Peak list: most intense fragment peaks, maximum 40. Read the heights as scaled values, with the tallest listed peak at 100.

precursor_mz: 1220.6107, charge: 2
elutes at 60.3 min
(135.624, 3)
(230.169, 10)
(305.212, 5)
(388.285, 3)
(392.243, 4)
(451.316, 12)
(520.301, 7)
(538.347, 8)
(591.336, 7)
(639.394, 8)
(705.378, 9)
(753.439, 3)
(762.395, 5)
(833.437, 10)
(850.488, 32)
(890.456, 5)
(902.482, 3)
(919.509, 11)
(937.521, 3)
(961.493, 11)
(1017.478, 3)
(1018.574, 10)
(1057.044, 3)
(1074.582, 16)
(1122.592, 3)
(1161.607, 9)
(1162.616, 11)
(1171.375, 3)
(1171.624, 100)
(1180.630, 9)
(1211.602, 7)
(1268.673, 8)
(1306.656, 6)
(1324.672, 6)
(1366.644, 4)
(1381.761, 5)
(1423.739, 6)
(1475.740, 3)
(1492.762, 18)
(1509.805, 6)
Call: (+304.21)-SQANGAGALSYVS(+79.97)PNTSK(+304.21)
Probability correct: 99%
Modifications: a TMTpro tag on the N-terminus, phosphorylation on S13 and a TMTpro tag on K18 | Elemental formula: C89[13C]14H169N24[15N]4O37P | Matched intensity: 89% | Cleavages seen: 17 of 17 | Protein: Poly(A)-specific ribonuclease PARN (PARN, O95453) | Position in protein: 151-168 | Organism: Homo sapiens | Residues whose order the peaks leave open: none
Assignments: 305.212: tag ion; 392.243: b1; 451.316: y1; 520.301: b2; 538.347: y2; 591.336: b3; 639.394: y3; 705.378: b4; 753.439: y4; 762.395: b5; 833.437: b6; 850.488: y5; 890.456: b7; 919.509: y6-H3PO4; 961.493: b8; 1017.478: y6; 1018.574: y7-H3PO4; 1074.582: b9; 1161.607: b10; 1162.616: b10 M+1; 1171.624: precursor-H3PO4^2+; 1211.602: precursor-H2O^2+; 1268.673: y9-H3PO4; 1306.656: b11-H2O; 1324.672: b11; 1366.644: y9; 1381.761: y10-H3PO4; 1423.739: b12; 1492.762: b13-H3PO4; 1509.805: y12-H3PO4

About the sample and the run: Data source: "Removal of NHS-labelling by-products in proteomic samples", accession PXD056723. The study covers Homo sapiens and Bos taurus. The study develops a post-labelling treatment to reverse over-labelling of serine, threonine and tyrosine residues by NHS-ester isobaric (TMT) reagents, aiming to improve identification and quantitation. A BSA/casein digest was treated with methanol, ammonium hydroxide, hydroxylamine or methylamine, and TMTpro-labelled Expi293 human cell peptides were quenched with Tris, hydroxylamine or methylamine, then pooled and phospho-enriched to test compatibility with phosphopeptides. Recorded for this sample: strain: Expi293; material: cell line tryptic peptides; treatment: pooled quench conditions; extract: phosphopeptide enriched (Zr IMAC); pooled channels: Tris, hydroxylamine, methylamine quench. Digestion enzyme: trypsin. Which instrument and fragmentation? Orbitrap Ascend and HCD.